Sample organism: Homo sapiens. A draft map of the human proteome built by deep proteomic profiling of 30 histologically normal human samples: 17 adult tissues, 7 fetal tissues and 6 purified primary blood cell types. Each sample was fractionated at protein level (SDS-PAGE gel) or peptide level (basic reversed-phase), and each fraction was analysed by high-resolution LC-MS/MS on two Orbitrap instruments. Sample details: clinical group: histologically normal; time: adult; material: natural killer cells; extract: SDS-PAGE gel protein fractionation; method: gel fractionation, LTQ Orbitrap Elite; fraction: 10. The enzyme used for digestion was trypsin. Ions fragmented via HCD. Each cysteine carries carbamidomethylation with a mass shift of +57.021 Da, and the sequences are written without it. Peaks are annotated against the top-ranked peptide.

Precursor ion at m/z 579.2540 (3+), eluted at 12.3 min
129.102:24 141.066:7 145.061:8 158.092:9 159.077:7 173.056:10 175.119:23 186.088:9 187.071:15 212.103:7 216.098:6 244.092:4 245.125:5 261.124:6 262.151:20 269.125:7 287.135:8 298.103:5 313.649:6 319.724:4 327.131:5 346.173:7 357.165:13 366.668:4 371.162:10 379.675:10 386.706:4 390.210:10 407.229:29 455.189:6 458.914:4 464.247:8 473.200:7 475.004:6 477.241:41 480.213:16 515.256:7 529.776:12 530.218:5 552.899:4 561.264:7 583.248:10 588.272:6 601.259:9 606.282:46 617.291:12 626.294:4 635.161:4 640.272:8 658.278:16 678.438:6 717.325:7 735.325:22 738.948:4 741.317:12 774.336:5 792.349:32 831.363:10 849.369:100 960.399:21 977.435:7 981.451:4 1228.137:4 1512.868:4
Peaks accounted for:
175.12	y1 +R
262.15	y2 +S
390.21	y3 +Q
477.24	y4 +S
606.28	y5 +E
735.33	y6 +E
792.35	y7 +G
849.37	y8 +G
977.44	y9 +Q
173.06	b2 +DG
473.20	b5 +GKD
530.22	b6 +G
601.26	b7 +A
658.28	b8 +G
158.09	y1-17
245.13	y2-17
588.27	y5-18
717.33	y6-18
774.34	y7-18
831.36	y8-18
960.40	y9-17
480.21	y9-18(2+)
455.19	b5-18
583.25	b7-18
640.27	b8-18
741.32	b9-18
371.16	b9-18(2+)
145.06	a2
141.07	int(GT-18)
159.08	int(GT)
186.09	int(QG)
187.07	int(GE)
216.10	int(SQ)
244.09	int(DGA)
269.13	int(GTQ-18)
287.14	int(GTQ)
Proposed sequence: DGGKDGAGTQGGEESQSR, near certain
Modifications: none; Molecular formula: C65H106N24O32; Matched intensity: 72%; Source protein: E3 ubiquitin-protein ligase TRIM56 (TRIM56, Q9BRZ2); Residues: 378-395; Organism: Homo sapiens; Precursor neutral mass: 1734.740 Da; Residues the ladder does not order: D1-G2, G3-D5